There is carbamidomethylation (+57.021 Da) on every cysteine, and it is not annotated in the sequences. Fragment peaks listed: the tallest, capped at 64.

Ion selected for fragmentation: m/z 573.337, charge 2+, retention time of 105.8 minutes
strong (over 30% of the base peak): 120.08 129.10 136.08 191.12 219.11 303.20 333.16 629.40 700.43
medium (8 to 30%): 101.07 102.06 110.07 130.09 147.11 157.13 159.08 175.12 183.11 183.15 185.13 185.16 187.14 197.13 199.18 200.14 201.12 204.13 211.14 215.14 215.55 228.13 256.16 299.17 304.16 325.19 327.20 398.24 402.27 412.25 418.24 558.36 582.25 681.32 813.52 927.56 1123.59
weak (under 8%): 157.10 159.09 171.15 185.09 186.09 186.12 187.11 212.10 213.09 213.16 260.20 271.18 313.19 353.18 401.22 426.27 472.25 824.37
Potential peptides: {"FANLAAGVVVGK": 0.99}
Chemical formula: C53H88N14O14
Monoisotopic mass: 1144.6604 Da
Intensity explained: 61%
Backbone bonds with an ion: 9 of 11
What each peak is: Imm-F at 120.08, y1-H2O at 129.10, y1-NH3 at 130.09, y1 at 147.11, int GV at 157.10, int LA-CO at 157.13, int LA at 185.13, int AN at 186.09, y2-H2O at 186.12, y2-NH3 at 187.11, a2 at 191.12, int NL-CO at 200.14, y2 at 204.13, b2 at 219.11, int NL at 228.13, int LAA at 256.16, int ANL at 299.17, y3 at 303.20, int LAAG at 313.19, int AGVV at 327.20, b3 at 333.16, y4 at 402.27, y6 at 558.36, y7 at 629.40, y8 at 700.43, y9 at 813.52, y10 at 927.56

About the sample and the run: Sample details: organism: microbial mat metagenome (Epsilon- and Gammaproteobacteria); material: filamentous microbial biofilm; setting: shallow-water marine gas vent, about 3 m depth; extract: total protein, Laemmli buffer and urea, in-gel trypsin digest; method: label-free nanoLC-MS/MS, C18, Q Exactive HF, data-dependent acquisition. The digesting enzyme was trypsin.